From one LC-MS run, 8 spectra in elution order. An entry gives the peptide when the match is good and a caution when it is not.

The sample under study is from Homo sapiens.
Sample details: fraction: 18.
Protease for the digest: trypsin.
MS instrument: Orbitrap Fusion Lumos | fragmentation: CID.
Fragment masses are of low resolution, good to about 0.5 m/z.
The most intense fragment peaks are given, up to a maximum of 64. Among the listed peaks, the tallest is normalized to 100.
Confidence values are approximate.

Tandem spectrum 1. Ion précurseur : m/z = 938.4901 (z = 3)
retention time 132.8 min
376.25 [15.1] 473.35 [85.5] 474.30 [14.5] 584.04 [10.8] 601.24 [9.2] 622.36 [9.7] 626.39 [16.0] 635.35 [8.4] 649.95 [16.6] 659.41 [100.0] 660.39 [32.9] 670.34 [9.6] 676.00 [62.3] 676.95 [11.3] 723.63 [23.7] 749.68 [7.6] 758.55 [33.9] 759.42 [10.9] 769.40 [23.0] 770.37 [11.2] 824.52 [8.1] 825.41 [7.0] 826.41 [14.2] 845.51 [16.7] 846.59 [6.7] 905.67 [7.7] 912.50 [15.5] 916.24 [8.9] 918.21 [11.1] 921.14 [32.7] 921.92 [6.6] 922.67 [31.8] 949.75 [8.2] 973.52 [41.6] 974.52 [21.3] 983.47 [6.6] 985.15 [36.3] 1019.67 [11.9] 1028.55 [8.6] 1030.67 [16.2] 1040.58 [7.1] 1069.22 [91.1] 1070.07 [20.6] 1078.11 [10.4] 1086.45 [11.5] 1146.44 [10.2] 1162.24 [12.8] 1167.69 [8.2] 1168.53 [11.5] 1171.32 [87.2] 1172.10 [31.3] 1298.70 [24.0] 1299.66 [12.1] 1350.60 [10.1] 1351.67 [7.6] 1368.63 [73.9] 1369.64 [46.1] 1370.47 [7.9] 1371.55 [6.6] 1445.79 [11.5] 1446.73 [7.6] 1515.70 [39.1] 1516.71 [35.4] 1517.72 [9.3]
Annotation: y1+ 376.25; y2+ 473.35; y3+ 659.41; y5+ 845.51; y7+ 973.52; y9++ 601.24; y10+ 1298.70; y10++ 649.95; y11+ 1445.79; y11++ 723.63; y16++ 916.24; b5+ 825.41; b6+ 912.50; b7+ 983.47; b8+ 1040.58; b10+ 1168.53; b11++ 635.35; b12+ 1368.63; b13+ 1515.70; b16++ 921.14; b17++ 949.75; b18++ 985.15; b19++ 1028.55; b20++ 1078.11; b21++ 1171.32; b11-H2O++ 626.39; b12-H2O+ 1350.60; b12-H2O++ 676.00; b19-H2O++ 1019.67; b20-H2O++ 1069.22; b21-H2O++ 1162.24; y4+ or b13++ 758.55; y2+ isotope 474.30; y3+ isotope 660.39; y5+ isotope 846.59; y7+ isotope 974.52; y10+ isotope 1299.66; b12-H2O+ isotope 1351.67; b12+ isotope 1369.64; y11+ isotope 1446.73; b13+ isotope 1516.71
Top hit: [TMT6plex]-YMSDVSAGGATVFPEVGASVWPK[TMT6plex]
Conf.: 0.99
Mods: a TMT 6/10/11-plex tag on the N-terminus and a TMT 6/10/11-plex tag on K23 | Error: -1.0 ppm

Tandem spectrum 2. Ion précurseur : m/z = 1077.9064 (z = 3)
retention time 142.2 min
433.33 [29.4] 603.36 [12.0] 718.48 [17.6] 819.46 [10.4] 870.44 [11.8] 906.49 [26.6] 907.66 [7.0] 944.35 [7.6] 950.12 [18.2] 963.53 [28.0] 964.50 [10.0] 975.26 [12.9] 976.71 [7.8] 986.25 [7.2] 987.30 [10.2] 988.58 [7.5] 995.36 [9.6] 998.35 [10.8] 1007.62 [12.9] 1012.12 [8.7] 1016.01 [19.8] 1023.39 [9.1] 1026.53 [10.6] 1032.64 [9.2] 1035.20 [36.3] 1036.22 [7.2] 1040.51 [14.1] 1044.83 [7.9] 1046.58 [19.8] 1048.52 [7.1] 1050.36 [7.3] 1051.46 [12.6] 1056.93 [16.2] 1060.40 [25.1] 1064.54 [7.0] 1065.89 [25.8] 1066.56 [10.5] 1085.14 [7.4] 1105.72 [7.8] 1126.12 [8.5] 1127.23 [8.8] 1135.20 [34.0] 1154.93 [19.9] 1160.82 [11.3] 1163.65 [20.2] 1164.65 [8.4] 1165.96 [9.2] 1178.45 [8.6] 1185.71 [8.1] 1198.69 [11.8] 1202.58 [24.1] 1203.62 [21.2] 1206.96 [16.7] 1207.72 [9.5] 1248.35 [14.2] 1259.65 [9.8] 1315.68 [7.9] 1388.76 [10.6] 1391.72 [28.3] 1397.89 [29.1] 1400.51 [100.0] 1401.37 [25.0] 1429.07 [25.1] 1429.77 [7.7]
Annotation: y2+ 433.33; y4+ 603.36; y5+ 718.48; y6+ 819.46; y7+ 906.49; y8+ 963.53; y9+ 1064.54; y10+ 1163.65; y18++ 987.30; y19++ 1016.01; b8+ 1046.58; b10+ 1202.58; b11+ 1259.65; b17++ 950.12; b19++ 1035.20; b21++ 1135.20; b27++ 1400.51; b28++ 1429.07; b18-H2O++ 976.71; b21-H2O++ 1126.12; y7+ isotope 907.66; y8+ isotope 964.50; y10+ isotope 1164.65; b10+ isotope 1203.62
Top hit: [TMT6plex]-VW[Trp->Kynurenin]GVGNEAGVGPGLGEWAVVTGSTDGIGK[TMT6plex]
Conf.: 0.35

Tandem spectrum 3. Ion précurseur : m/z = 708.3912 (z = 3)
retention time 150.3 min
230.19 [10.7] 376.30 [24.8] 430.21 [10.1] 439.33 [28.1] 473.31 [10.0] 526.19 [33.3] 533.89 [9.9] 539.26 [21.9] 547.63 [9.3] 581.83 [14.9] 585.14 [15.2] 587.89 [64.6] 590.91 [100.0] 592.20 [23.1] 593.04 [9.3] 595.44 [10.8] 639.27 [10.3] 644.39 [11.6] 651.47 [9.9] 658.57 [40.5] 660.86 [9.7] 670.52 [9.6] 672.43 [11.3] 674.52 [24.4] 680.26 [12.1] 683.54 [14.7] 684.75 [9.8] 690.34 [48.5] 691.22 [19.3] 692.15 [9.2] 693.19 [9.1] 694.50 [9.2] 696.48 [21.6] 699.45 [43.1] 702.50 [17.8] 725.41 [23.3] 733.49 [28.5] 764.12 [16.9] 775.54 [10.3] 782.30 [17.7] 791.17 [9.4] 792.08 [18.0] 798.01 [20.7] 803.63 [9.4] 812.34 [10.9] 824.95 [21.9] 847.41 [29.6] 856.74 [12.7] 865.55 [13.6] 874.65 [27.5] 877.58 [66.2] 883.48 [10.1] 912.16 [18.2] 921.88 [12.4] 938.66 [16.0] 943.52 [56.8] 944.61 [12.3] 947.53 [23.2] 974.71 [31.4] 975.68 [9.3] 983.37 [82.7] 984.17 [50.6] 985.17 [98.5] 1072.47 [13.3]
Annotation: no ion series assigned
Top hit: unknown

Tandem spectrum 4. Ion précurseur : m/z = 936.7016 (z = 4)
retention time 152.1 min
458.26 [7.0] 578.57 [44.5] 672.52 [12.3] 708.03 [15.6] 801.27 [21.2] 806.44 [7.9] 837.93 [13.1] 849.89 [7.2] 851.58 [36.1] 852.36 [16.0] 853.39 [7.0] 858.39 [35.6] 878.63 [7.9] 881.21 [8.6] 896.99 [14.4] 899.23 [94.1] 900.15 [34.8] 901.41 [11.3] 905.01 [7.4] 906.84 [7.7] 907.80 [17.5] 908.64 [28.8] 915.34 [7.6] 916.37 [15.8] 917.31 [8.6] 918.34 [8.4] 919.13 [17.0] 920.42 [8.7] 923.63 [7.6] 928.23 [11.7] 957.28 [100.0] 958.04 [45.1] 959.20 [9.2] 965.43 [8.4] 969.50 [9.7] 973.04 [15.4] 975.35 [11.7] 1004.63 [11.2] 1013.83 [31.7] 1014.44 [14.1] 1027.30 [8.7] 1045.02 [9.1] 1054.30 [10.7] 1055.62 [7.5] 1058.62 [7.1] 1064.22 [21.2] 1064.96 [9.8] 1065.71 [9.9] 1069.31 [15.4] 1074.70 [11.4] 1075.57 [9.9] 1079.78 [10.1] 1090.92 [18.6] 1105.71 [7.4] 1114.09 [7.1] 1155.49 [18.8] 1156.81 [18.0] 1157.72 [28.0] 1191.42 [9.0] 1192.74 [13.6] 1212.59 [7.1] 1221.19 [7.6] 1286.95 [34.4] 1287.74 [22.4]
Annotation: y4+ 458.26; y10+ 1058.62; y17++ 908.64; y18++ 957.28; y19++ 1013.83; y20++ 1064.22; y22++ 1192.74; y23++ 1221.19; b5+ 806.44; y11+ or b8+ 1155.49
Top hit: [TMT6plex]-DFNSIFSDM[Oxidation]GAWTLPSHPPELPGPESETPGER isolated at M+1
Conf.: 0.40
Competing matches: [TMT6plex]-DFNSIFSDMGAWTLPSHPPELP[Oxidation]GPESETPGER isolated at M+1 - 0.05

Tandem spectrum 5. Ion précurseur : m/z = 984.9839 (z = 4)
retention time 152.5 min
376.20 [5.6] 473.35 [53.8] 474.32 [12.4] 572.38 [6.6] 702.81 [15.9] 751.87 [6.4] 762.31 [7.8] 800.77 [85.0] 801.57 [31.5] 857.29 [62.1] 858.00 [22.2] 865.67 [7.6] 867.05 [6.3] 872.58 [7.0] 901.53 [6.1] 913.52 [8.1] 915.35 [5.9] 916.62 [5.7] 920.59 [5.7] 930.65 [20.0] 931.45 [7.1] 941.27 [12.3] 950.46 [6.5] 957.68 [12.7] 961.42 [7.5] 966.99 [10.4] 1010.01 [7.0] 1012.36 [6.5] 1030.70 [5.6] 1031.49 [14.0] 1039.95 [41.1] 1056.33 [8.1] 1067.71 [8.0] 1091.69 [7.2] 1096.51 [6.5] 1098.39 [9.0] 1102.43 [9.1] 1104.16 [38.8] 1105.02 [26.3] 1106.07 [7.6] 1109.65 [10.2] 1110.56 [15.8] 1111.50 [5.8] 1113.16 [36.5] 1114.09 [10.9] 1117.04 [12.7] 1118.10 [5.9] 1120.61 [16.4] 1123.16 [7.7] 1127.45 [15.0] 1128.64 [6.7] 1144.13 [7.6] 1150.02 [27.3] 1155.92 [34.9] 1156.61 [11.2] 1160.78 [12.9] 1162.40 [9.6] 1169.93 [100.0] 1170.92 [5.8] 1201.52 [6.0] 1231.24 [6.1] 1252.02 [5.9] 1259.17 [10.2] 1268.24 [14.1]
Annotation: y1+ 376.20; y2+ 473.35; y3+ 572.38; y6+ 901.53; y12++ 800.77; y13++ 857.29; y14++ 930.65; b4+ 762.31; b9+ 1201.52; b18++ 1113.16; b19++ 1169.93; b18-H2O++ 1104.16; b19-H3PO4++ 1120.61; b19-H2O++ or y8-NH3+ 1160.78; y2+ isotope 474.32
Top hit: [TMT6plex]-YS[Phospho]SDPTGALTEDSIDDTFLPVPEYINQSVPK[TMT6plex]
Conf.: 0.40
Competing matches: [TMT6plex]-YSS[Phospho]DPTGALTEDSIDDTFLPVPEYINQSVPK[TMT6plex] - 0.35; [TMT6plex]-Y[Phospho]SSDPTGALTEDSIDDTFLPVPEYINQSVPK[TMT6plex] - 0.05

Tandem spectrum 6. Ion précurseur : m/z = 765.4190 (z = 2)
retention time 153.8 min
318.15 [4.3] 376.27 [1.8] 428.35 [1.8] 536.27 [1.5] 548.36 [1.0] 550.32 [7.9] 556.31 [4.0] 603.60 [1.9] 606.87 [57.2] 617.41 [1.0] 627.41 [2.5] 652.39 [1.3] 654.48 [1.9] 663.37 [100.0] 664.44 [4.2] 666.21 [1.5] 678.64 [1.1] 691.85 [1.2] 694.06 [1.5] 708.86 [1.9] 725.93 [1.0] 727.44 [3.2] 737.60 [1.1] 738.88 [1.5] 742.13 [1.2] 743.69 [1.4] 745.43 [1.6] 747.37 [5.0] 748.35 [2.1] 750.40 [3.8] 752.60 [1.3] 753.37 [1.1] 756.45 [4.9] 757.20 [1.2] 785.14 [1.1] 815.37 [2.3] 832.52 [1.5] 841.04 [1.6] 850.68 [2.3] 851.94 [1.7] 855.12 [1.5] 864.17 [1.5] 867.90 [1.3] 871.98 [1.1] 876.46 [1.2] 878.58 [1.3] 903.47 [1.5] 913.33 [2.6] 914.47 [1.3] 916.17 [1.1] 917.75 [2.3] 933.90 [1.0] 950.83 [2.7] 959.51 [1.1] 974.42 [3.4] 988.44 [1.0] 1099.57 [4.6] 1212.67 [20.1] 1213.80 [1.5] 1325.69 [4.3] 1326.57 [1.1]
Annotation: y2+ 318.15; y8+ 974.42; b4+ 556.31; b5+ 627.41; b8+ 913.33; b9+ 1099.57; b10+ 1212.67; b11+ 1325.69; prec-H2O++ 756.45; b8+ isotope 914.47; b10+ isotope 1213.80; b11+ isotope 1326.57
Top hit: [TMT6plex]-VGAVAGNDWLIW
Conf.: 0.90
Mods: a TMT 6/10/11-plex tag on the N-terminus | Error: -0.4 ppm

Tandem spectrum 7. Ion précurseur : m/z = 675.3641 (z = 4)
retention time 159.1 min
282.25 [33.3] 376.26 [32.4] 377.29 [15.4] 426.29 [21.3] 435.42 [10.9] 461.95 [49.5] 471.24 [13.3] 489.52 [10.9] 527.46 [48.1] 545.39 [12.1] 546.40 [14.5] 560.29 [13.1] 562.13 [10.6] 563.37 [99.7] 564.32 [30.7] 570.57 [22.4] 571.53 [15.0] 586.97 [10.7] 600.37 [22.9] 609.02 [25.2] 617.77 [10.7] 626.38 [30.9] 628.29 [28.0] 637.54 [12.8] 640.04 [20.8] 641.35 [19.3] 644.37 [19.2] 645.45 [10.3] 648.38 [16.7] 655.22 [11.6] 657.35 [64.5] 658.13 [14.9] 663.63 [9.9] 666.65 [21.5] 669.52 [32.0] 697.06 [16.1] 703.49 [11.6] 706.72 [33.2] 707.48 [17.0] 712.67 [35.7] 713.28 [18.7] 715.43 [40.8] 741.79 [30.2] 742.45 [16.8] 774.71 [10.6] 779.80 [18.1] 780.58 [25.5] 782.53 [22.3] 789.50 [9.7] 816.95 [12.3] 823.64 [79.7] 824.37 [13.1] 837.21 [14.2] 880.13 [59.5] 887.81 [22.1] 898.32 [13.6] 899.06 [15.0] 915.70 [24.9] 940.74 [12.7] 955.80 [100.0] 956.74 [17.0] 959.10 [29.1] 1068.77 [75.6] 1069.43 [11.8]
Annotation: y5+ 563.37; y5++ 282.25; y10++ 609.02; y11++ 644.37; y13++ 715.43; y14++ 779.80; y15++ 823.64; y16++ 880.13; y17++ 915.70; y18++ 959.10; b4+ 570.57; b5+ 669.52; b6+ 782.53; b8+ 940.74; b13++ 706.72; b14++ 741.79; b16++ 887.81; b19++ 1068.77; y5-NH3+ 546.40; y5+ isotope 564.32
Top hit: [TMT6plex]-ILGGVISAISEAAAQYNPEPPPPR with a sodium ion in place of a proton (+21.982 Da); the site is not settled
Conf.: 0.40

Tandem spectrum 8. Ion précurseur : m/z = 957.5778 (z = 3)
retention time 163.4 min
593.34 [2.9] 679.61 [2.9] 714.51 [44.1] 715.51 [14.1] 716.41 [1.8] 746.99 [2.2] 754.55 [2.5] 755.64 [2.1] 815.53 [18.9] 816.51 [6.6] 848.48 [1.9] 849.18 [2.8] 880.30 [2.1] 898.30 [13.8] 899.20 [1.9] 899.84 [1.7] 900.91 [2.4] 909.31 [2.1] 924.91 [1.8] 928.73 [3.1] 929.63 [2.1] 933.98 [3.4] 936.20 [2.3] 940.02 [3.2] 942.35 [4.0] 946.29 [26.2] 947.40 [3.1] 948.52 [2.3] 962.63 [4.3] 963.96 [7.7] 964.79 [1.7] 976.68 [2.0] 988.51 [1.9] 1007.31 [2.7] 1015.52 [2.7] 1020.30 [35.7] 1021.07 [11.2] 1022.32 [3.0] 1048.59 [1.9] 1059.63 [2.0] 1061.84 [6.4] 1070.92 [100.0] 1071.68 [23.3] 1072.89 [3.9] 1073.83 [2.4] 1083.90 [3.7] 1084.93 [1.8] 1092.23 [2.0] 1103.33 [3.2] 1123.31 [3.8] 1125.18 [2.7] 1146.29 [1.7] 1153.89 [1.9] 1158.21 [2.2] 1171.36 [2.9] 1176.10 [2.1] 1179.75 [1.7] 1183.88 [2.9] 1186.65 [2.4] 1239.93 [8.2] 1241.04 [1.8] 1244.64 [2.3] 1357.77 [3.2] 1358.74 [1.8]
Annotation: y4+ 714.51; y5+ 815.53; y6+ 928.73; b3+ 593.34; b10+ 1244.64; b11+ 1357.77; b11++ 679.61; b15++ 898.30; b20++ 1183.88; y4+ isotope 715.51; y5+ isotope 816.51; y6+ isotope 929.63; b11+ isotope 1358.74
Top hit: [TMT6plex]-YSLPASPSVILPIQVM[Oxidation]LTPLQK[TMT6plex] isolated at M+1
Conf.: 0.35